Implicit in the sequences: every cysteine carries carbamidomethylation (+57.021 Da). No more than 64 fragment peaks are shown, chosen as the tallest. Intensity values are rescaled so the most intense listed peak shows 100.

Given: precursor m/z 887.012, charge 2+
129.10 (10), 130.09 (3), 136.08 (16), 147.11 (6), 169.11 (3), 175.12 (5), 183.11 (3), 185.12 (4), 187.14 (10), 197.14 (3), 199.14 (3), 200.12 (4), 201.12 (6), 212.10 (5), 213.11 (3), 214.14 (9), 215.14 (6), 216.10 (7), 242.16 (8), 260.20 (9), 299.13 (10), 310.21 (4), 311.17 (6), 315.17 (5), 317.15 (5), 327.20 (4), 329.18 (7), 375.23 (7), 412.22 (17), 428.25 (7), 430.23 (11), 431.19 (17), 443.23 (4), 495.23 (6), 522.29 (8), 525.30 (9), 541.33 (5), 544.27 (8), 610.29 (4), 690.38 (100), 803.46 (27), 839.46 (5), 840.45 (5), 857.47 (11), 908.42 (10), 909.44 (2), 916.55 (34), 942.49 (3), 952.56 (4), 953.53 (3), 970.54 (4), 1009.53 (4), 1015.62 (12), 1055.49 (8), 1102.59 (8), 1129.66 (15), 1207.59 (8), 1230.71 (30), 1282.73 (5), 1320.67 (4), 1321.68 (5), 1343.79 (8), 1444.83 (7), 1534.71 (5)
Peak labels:
147.11  y1
260.20  y2
375.23  y3
522.29  y4
690.38  y6
803.46  y7
916.55  y8
1015.62  y9
1129.66  y10
1230.71  y11
1343.79  y12
1444.83  y13
201.12  b2
329.18  b3
430.23  b4
857.47  b8
970.54  b9
129.10  y1-H2O
130.09  y1-NH3
311.17  b3-H2O
412.22  b4-H2O
525.30  b5-H2O
839.46  b8-H2O
840.45  b8-NH3
953.53  b9-NH3
215.14  internal-TL
216.10  internal-SQ
299.13  internal-SQT-H2O
315.17  internal-TNV
317.15  internal-SQT
327.20  internal-NVI
428.25  internal-LTNV
431.19  internal-PAFD
544.27  internal-PAFDI
Matches:
* LSQTLTNVIIPAFDIK | very strong
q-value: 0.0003

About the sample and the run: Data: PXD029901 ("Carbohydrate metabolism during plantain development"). The sample was sourced from Musa AAB Group. Recorded for this sample: material: fruit pulp; extract: phenol extraction, ammonium acetate precipitation, tryptic digest. Proteolytic enzyme: trypsin. Data acquired on Q Exactive.